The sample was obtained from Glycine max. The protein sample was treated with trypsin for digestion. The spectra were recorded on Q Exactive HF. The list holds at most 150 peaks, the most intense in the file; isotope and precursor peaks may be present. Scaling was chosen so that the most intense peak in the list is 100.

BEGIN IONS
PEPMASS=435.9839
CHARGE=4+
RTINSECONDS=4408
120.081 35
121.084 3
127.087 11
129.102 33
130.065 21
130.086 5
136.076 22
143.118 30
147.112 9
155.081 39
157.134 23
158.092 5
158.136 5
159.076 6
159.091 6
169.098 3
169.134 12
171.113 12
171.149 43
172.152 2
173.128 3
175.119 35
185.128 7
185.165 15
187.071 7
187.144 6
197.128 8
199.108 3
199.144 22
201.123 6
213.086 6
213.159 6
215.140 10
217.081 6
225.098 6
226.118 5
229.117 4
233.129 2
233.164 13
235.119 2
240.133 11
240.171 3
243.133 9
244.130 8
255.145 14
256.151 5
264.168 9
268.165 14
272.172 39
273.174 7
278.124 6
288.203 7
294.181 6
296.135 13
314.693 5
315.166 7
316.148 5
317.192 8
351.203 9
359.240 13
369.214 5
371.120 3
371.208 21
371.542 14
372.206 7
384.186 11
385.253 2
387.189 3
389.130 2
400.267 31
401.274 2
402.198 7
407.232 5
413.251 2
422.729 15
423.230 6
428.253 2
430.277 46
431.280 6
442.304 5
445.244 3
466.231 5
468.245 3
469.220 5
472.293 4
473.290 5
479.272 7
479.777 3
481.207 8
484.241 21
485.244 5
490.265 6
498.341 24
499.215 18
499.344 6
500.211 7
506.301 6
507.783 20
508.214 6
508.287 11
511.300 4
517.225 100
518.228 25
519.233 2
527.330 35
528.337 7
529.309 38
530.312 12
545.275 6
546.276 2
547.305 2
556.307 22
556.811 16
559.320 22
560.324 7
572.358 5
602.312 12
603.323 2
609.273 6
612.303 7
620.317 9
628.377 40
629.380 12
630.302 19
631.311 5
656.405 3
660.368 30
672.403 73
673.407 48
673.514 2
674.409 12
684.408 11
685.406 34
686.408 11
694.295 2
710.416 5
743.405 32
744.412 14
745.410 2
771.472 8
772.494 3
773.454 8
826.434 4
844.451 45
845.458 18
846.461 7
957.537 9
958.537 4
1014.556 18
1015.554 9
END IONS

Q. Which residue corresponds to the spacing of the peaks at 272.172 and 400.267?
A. Gap: 128.095 | Match: lysine (K) | Residue mass: 128.095

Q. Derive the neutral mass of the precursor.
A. It comes to 1739.906 Da, via (m/z − 1.00728) × 4.

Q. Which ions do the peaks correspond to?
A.
517.225  b5
844.451  y7
628.377  y5
272.172  y2
529.309  y4
175.119  y1
743.405  y6
400.267  y3
518.228  b5 13C
556.307  y10++
371.208  y10+++
484.241  internal PGLTD
507.783  y9++
1014.556  y9
845.458  y7 13C
499.215  b5-H2O
556.811  y10++ 13C
422.729  y7++
744.412  y6 13C
255.145  y2-NH3
268.165  internal LPG
371.542  y10+++ 13C
629.380  y5 13C
530.312  y4 13C
508.287  y9++ 13C
384.186  b4-H2O
957.537  y8
1015.554  y9 13C
315.166  b3
402.198  b4
372.206  y6++
846.461  y7 13C2
612.303  b6-H2O
273.174  y2 13C
479.272  y8++
423.230  y7++ 13C
256.151  y2-NH3 13C
314.693  y5++
158.092  y1-NH3
369.214  internal PGLT
485.244  internal PGLTD 13C
316.148  internal SDL
958.537  y8 13C
511.300  y4-H2O
826.434  y7-H2O
169.098  b2-NH3
387.189  internal GLTD
479.777  y8++ 13C
389.130  internal GESD
519.233  b5 13C2
401.274  y3 13C
547.305  y10-H2O++
745.410  y6 13C2

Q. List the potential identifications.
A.
- KGESDLPGLTDVEKPR, 99%
Looks chimeric with: VVLELAAR, 2+, precursor 435.77. Ions: b2 199.144, y3 317.192, y4 430.277, y5 559.320, y6 672.403, y7 771.472